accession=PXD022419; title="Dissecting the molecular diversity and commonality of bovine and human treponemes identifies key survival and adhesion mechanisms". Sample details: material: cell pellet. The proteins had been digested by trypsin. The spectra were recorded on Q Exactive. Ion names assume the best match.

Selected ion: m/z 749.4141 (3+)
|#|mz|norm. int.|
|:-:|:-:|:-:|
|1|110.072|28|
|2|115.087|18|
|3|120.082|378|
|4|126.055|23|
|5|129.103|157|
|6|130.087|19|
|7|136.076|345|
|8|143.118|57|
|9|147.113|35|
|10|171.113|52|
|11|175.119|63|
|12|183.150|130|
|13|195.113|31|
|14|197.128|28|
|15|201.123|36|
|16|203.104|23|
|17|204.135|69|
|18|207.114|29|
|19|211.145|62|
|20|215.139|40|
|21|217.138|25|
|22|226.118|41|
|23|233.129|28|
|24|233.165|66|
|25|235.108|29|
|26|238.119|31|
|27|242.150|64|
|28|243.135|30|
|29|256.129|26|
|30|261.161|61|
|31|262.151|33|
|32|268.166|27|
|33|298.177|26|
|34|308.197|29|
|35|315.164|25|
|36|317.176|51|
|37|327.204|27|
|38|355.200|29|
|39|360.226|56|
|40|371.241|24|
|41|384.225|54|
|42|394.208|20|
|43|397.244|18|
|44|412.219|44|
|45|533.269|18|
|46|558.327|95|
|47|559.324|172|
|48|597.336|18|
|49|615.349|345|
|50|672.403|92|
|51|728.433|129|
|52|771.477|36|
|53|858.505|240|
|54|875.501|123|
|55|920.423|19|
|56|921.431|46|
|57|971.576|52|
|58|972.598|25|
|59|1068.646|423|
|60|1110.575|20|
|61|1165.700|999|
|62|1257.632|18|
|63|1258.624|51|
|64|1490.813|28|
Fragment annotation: 147.113 is y1 | 204.135 is y2 | 360.226 is y4 | 558.327 is y6 | 615.349 is y7 | 728.433 is y8 | 875.501 is y9 | 242.150 is b3 | 129.103 is y1-H2O | 130.087 is y1-NH3 | 597.336 is y7-H2O | 559.324 is y11-H2O++ | 238.119 is internal-GPT-H2O | 256.129 is internal-GPT | 268.166 is internal-PLG | 355.200 is internal-PLGS | 412.219 is internal-PTGVG | 120.082 is imm F
Proposed peptide: AGLSDANKPLGSFLFLGPTGVGK - 90%
PTMs: none
Formula: C103H164N26O30
Calculated mass: 2245.2107 Da
Precursor mass error: +4.4 ppm
Intensity explained: 33%
Protein: Chaperone protein ClpB (clpB, A0AAE6ITN5)
Residues: 593-615
Stretches of unproven order: A1-L3, S4-L14, P18-T19, G20-V21
Likely also present: GIYPPISVLPSLSR, 2+, precursor 749.94. Ions: 171.113 is b2 | 175.119 is y1 | 262.151 is y2 | 672.403 is y6 | 771.477 is y7 | 858.505 is y8 | 1068.646 is y10 | 1165.700 is y11